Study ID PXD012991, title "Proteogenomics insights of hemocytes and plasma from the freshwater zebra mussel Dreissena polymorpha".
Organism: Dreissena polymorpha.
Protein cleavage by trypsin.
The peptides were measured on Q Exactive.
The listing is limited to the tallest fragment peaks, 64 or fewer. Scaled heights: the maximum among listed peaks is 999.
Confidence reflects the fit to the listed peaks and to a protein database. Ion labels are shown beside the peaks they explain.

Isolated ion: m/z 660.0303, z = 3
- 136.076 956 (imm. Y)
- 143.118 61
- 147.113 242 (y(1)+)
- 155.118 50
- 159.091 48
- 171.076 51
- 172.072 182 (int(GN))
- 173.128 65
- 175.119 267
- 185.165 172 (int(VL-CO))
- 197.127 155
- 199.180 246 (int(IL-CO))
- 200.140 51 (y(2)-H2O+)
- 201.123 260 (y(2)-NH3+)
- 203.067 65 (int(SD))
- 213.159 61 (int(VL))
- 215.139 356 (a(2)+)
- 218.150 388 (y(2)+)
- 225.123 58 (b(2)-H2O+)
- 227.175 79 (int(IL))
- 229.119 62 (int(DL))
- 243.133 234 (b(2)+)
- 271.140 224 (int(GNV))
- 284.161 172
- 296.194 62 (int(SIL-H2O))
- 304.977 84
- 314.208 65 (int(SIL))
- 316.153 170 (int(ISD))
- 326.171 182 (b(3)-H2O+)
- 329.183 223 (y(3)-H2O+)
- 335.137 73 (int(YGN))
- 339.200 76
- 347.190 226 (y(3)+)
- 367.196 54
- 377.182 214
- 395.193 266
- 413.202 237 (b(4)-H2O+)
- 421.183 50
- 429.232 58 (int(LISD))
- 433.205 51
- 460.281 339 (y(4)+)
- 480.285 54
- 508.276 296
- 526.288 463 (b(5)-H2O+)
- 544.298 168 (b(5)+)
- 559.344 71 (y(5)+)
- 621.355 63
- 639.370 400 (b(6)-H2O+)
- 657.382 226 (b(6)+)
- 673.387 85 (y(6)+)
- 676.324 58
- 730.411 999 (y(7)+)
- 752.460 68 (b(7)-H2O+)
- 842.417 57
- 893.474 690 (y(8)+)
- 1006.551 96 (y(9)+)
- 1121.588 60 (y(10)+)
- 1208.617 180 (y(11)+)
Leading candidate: ELTSILISDLYGNVLEAK
Certainty: confident
Other contenders: none
Mods: none; Backbone bonds with an ion: 14 of 17; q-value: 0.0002; Organism: Dreissena polymorpha